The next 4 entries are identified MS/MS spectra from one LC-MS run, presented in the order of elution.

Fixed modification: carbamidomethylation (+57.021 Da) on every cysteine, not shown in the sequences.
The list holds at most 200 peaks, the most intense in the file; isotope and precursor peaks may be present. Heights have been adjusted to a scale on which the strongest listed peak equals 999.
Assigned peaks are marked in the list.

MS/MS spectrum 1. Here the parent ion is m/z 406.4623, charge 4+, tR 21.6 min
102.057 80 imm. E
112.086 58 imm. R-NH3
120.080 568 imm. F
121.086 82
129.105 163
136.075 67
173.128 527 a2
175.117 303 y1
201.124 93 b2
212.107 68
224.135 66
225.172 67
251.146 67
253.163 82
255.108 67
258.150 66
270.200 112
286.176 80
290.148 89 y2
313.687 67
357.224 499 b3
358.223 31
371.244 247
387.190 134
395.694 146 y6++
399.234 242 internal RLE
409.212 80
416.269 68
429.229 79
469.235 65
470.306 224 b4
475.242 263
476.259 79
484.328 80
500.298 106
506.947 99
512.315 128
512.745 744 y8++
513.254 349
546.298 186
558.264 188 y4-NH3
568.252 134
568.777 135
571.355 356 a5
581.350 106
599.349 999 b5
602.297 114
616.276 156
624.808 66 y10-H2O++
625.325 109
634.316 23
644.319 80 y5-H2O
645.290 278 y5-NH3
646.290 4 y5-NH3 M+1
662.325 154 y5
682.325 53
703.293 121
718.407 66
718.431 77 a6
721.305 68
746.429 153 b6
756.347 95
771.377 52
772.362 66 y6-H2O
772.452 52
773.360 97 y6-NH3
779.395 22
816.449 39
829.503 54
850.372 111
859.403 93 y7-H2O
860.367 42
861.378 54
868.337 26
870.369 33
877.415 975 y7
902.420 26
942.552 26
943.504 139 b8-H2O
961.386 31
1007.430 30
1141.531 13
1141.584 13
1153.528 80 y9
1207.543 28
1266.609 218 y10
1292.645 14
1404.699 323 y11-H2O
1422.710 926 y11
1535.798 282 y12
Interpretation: SIRLEFSQSERDR, firm, 99%
Cleavages seen: 10 of 12

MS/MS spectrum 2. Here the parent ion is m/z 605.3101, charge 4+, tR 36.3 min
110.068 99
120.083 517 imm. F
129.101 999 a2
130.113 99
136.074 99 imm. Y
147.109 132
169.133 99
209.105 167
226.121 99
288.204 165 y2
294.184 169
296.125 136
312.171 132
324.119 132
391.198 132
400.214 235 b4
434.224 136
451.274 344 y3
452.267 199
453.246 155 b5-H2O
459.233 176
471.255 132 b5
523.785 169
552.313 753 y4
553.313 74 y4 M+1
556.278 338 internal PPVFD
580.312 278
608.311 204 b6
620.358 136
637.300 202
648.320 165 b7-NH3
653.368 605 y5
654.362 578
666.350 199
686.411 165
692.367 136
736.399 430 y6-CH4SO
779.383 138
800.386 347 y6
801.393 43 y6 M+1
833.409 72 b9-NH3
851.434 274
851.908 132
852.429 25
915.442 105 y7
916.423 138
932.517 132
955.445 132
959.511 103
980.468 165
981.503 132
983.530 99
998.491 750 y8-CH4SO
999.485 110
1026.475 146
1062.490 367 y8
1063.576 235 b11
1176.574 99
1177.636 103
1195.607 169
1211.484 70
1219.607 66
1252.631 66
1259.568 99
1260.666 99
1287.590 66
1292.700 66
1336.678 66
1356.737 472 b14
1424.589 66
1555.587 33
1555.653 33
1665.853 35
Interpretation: GVKDAHGGKVNPPVFDM(ox)TTYLR, firm, 99%
Cleavages seen: 11 of 21

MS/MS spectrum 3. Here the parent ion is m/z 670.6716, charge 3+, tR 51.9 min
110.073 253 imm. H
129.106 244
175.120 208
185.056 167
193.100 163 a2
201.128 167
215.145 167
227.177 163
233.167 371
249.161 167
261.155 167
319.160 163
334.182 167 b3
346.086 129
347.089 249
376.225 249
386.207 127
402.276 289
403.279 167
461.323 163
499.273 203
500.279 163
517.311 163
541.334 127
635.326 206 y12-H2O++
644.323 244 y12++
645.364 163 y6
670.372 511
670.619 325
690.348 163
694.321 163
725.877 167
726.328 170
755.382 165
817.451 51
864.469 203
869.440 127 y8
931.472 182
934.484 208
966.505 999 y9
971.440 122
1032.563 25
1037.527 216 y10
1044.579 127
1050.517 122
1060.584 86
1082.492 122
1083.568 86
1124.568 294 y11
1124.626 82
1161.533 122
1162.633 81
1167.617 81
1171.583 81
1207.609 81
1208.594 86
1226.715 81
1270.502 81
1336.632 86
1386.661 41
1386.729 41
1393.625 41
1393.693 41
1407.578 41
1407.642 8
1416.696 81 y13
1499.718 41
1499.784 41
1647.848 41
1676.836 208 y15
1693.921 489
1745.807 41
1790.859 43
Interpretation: GYIFLEYSAPSHAQEAVK, good, 90%
Cleavages seen: 8 of 17

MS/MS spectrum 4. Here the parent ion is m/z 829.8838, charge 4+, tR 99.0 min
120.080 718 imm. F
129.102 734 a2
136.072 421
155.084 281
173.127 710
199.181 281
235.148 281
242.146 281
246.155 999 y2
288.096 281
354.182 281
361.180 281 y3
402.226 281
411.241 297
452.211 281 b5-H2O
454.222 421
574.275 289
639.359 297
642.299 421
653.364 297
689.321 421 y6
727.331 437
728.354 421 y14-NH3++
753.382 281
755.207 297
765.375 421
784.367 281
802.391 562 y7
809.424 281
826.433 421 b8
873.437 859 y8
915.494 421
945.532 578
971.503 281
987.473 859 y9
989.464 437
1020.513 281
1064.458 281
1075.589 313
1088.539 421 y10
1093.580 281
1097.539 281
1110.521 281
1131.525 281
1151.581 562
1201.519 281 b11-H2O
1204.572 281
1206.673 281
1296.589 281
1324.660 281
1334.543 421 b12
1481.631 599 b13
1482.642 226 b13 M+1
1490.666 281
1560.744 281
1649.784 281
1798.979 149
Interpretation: VGPDTEKVYDDDFFESLDGVTNALDNVDAR, good, 90%
Cleavages seen: 10 of 29

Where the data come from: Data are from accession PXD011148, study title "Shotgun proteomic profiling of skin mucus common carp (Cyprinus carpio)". Species sampled: Cyprinus carpio. The study examines how common carp skin mucus proteins change after exposure to the ciliate parasite Ichthyophthirius multifiliis. Fish were exposed by cohabitation with naturally infected gourami, and their skin mucus was sampled at 1 and 9 days post-exposure, alongside non-exposed controls (3 fish per group). Conditions of this sample: material: skin mucus; treatment: Ichthyophthirius multifiliis exposure by cohabitation; time: 9 days post-exposure; group: exposed 9 days. The protease used was trypsin. Mass spectrometer: TripleTOF 5600.